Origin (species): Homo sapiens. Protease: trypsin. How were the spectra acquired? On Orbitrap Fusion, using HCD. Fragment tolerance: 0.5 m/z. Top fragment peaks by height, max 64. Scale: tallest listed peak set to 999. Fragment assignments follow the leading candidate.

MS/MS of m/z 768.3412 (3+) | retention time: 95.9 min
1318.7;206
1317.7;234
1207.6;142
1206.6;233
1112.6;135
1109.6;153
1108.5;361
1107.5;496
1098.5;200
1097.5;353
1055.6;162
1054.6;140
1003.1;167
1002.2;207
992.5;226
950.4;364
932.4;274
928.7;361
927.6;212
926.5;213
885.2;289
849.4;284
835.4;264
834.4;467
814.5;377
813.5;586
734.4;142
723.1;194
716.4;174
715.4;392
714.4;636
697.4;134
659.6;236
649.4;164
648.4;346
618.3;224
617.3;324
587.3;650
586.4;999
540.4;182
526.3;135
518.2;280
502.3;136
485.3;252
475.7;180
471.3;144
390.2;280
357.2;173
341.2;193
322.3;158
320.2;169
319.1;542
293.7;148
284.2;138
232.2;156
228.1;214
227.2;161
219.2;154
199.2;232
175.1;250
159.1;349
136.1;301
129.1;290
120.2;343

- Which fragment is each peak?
  F immonium at 120.2; a1 at 129.1; Y immonium at 136.1; W immonium at 159.1; y1 at 175.1; y2 at 322.3; b8^2+ at 475.7; y3 at 485.3; b4 at 502.3; b9-H2O^2+ at 540.4; y4 at 648.4; y4 isotope at 649.4; b6 at 734.4; y5 at 834.4; y5 isotope at 835.4; b7 at 849.4; b8-H2O at 932.4; b8 at 950.4; y7 at 992.5; b9 at 1097.5; b9 isotope at 1098.5; y8 at 1107.5; y8 isotope at 1108.5; y9 at 1206.6; y9 isotope at 1207.6

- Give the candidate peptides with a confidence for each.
  RETDTMDTFVDSAWYYFR
Reliability: 99%

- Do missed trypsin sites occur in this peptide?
  1, on the C-terminal side of R1.